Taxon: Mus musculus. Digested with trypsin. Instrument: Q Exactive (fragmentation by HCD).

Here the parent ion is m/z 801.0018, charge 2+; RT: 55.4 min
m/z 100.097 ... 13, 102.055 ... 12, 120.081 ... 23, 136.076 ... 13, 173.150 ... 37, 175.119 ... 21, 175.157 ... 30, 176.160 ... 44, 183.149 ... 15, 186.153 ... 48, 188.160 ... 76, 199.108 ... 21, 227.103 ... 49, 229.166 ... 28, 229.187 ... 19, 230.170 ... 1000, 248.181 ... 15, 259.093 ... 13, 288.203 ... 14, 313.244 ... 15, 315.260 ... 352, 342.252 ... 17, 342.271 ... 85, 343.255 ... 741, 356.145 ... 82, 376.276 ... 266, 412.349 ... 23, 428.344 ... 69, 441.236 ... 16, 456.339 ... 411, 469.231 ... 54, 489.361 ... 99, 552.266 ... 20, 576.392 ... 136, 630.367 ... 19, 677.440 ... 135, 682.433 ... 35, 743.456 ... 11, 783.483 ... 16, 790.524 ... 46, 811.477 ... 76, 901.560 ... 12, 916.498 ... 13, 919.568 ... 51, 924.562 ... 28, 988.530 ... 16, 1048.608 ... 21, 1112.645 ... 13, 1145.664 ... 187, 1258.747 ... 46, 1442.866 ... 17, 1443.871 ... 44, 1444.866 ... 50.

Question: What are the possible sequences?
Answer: [+229.1629]-ILPEEITSLK[+229.1629] (high, 99%)

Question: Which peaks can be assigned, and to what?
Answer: 102.055 [imm(E)]; 199.108 [internal PE-CO]; 227.103 [internal PE]; 230.170 [whole tag]; 259.093 [internal EE]; 315.260 [a(1)]; 343.255 [b(1)]; 356.145 [internal PEE]; 376.276 [y(1)]; 428.344 [a(2)]; 456.339 [b(2)]; 469.231 [internal LPEE]; 489.361 [y(2)]; 576.392 [y(3)]; 677.440 [y(4)]; 682.433 [b(4)]; 783.483 [a(5)]; 790.524 [y(5)]; 811.477 [b(5)]; 901.560 [y(6)-H2O]; 919.568 [y(6)]; 924.562 [b(6)]; 1048.608 [y(7)]; 1112.645 [b(8)]; 1145.664 [y(8)]; 1258.747 [y(9)]

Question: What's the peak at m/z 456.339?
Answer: The peak at m/z 456.339 comes from b(2), that is, the first 2 residues (IL), charge 1+.

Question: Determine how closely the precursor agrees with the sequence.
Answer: That is an error of +2.3 ppm, since the calculated m/z is 800.9999.